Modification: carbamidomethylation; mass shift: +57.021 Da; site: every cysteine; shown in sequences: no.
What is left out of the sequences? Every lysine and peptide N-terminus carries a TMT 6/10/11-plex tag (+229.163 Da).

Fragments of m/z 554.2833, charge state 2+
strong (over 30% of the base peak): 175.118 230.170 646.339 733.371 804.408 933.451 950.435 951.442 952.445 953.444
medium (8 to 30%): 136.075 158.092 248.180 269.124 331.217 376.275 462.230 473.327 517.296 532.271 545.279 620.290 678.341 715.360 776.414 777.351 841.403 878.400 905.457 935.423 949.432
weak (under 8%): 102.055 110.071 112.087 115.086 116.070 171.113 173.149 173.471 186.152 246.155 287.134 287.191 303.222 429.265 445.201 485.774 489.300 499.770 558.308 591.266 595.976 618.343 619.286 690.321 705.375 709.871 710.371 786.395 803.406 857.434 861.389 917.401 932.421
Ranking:
#1 TWESAER (0.99)
Formula: C45[13C]4H75N12[15N]O16
Bonds covered: 6 of 6
From protein: Nudix hydrolase domain-containing protein (CTHT_0004250, G0RZU6)
Position in protein: 38-44
Species: Chaetomium thermophilum
Order taken from the database: none
Marked peaks: imm E (102.055), imm R-NH3 (112.087), y1-NH3 (158.092), y1 (175.118), cleaved tag (230.170), y2-NH3 (287.134), a1 (303.222), b1 (331.217), y4-NH3 (445.201), y4 (462.230), a2 (489.300), b2 (517.296), precursor-H2O²⁺ (545.279), a3 (618.343), b3 (646.339), a4 (705.375), b4-H2O (715.360), b4 (733.371), a5 (776.414), y6 (777.351), b5-H2O (786.395), b5 (804.408), a6 (905.457), b6 (933.451)

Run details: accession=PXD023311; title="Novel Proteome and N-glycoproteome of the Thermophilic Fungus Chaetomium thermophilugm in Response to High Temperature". Organism(s): Thermochaetoides thermophila. Sample details: strain: CGMCC 3.17990; material: mycelium; medium: CCM medium; time: 3 days growth; temperature: 30, 50 and 55 °C mixed in one TMT set; fraction: 5. enzyme=trypsin. Instrument = Q Exactive Plus; fragmentation = HCD.